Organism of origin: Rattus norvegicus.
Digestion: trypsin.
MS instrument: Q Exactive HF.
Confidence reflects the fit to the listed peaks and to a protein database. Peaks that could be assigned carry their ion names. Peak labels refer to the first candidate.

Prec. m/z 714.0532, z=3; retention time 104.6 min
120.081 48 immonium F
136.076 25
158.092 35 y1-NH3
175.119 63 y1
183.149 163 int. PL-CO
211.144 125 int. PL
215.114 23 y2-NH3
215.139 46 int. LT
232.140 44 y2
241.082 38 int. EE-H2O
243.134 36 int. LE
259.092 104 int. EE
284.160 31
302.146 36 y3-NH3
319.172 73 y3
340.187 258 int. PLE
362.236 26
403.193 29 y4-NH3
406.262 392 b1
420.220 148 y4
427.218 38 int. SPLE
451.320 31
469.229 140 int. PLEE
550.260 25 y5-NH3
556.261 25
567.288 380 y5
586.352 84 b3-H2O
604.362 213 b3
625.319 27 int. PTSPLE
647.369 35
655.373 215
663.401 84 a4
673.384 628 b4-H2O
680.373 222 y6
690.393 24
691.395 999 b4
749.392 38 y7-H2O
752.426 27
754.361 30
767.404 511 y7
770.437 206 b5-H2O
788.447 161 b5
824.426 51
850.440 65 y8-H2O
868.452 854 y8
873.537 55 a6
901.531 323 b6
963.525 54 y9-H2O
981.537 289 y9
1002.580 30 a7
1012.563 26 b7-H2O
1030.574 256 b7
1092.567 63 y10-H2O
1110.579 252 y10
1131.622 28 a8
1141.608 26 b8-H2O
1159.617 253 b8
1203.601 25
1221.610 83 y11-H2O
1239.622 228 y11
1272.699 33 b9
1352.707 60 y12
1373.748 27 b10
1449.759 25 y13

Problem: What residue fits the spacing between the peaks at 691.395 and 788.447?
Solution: The observed gap, 97.052, agrees with the residue mass of proline (P), 97.053.

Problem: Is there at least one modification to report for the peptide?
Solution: Yes. Modification entry: a TMTpro tag on the N-terminus.

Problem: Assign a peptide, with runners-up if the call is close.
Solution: [TMTpro]-TPTSPLEELTSLFTSGR, secure, 99%

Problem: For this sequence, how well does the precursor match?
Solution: The error is -0.3 ppm relative to the theoretical m/z of 714.0534.